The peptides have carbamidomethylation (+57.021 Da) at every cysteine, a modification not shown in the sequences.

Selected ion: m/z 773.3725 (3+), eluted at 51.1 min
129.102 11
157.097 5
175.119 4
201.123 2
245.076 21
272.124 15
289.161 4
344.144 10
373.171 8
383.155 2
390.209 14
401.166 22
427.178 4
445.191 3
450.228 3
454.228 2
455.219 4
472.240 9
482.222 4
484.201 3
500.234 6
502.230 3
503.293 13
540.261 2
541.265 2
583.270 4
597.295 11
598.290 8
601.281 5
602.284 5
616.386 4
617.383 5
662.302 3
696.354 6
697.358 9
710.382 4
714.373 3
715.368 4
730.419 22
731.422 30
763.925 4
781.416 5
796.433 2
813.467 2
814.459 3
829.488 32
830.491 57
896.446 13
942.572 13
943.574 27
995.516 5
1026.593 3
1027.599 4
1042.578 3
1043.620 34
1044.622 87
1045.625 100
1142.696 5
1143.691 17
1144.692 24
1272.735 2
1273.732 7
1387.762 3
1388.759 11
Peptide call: DNPIQHLTM(ox)EQVDAIFSSTR
Conf.: 90%
Modified residues: oxidation on M9 | Calculated monoisotopic mass: 2317.1009 Da | Explained intensity: 6% | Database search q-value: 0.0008 | Order taken from the database: D1-Q11, S17-T19
Explained peaks: 175.12 [y1] | 450.23 [y4] | 597.30 [y5] | 662.30 [b11^2] | 710.38 [y6] | 781.42 [y7] | 896.45 [y8] | 995.52 [y9]
Looks chimeric with: GVDEVTIVNILTNR, 2+, precursor 771.93. Ions: 157.10 [b2] | 272.12 [b3] | 289.16 [y2] | 390.21 [y3] | 401.17 [b4] | 500.23 [b5] | 503.29 [y4] | 601.28 [b6] | 730.42 [y6] | 829.49 [y7] | 942.57 [y8] | 1043.62 [y9]

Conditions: Proteolytic enzyme: trypsin. Mass spectrometer: LTQ Orbitrap Elite. Fragmentation method: HCD.